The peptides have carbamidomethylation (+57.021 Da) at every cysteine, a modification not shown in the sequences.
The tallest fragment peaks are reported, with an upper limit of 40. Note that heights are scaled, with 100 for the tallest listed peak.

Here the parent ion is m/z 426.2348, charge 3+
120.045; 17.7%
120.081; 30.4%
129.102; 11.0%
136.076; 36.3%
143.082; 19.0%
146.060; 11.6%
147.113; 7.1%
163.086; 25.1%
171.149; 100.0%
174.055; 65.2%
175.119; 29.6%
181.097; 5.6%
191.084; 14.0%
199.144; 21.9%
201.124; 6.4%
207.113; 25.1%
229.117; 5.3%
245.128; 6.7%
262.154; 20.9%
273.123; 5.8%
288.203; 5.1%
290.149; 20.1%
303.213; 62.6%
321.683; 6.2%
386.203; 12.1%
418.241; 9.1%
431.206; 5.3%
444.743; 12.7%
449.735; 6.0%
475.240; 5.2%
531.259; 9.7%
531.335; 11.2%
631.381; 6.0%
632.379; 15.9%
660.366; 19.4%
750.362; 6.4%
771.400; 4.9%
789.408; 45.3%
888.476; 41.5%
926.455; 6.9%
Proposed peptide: VVW[+3.9949]VEEIDKR
Confidence: 0.60
Runners-up: VVW[+3.9949]VEELDKR [0.30]
These differ only by I and L, which have the same mass.
Fragment annotation for the first candidate: 171.149 a2 | 303.213 y2 | 789.408 y6 | 888.476 y7 | 175.119 y1 | 199.144 b2 | 262.154 internal VW[+3.9949]-CO | 290.149 internal VW[+3.9949] | 660.366 y5 | 444.743 y7++ | 386.203 y6-H2O++ | 418.241 y3 | 201.124 internal VE-CO | 321.683 y5-H2O++ | 229.117 internal VE | 771.400 y6-H2O

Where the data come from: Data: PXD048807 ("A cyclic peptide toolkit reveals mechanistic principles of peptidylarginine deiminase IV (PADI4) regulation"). The sample was prepared from Mus musculus. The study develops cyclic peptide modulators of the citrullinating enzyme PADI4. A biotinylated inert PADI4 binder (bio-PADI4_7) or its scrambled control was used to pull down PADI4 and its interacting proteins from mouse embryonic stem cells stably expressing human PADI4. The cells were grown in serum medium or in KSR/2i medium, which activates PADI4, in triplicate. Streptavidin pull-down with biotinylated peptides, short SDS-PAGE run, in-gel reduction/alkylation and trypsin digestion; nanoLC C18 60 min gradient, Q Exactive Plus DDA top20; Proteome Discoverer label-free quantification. Sample details: strain: E14 mouse embryonic stem cells; material: cell lysate; genotype: stable expression of human PADI4; extract: cyclic peptide pull-down. Protein digestion was performed with trypsin. Fragmentation was done with HCD.